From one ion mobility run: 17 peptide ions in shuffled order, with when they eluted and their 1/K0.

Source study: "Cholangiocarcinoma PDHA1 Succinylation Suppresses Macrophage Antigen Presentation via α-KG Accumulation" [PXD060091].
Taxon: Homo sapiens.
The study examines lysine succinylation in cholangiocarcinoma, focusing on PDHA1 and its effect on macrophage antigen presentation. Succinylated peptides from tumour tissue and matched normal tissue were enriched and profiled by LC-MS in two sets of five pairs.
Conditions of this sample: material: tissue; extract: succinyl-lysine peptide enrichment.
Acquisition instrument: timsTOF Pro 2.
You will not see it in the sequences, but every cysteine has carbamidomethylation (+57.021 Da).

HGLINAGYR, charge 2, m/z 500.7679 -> 1/K0 0.833, RT 11.5 min
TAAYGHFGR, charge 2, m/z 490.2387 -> 1/K0 0.835, RT 8.8 min
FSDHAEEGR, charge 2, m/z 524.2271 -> 1/K0 0.842, RT 4.9 min
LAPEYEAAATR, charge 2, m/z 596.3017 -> 1/K0 0.887, RT 14.9 min
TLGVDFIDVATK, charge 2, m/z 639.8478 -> 1/K0 0.929, RT 45.4 min
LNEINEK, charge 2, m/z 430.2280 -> 1/K0 0.771, RT 6.8 min
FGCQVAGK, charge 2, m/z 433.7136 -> 1/K0 0.771, RT 7.9 min
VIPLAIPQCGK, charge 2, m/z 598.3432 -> 1/K0 0.928, RT 34.0 min
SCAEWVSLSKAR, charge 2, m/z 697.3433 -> 1/K0 1.000, RT 21.7 min
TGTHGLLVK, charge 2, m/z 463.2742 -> 1/K0 0.814, RT 9.8 min
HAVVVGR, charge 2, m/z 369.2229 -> 1/K0 0.776, RT 5.6 min
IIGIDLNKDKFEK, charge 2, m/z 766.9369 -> 1/K0 1.071, RT 36.8 min
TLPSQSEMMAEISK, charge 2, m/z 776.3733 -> 1/K0 1.019, RT 33.9 min
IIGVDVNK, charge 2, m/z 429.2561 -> 1/K0 0.779, RT 18.3 min
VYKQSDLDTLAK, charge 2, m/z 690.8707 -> 1/K0 0.976, RT 15.9 min
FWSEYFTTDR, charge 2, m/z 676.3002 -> 1/K0 0.940, RT 39.0 min
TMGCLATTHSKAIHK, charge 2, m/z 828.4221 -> 1/K0 1.105, RT 6.2 min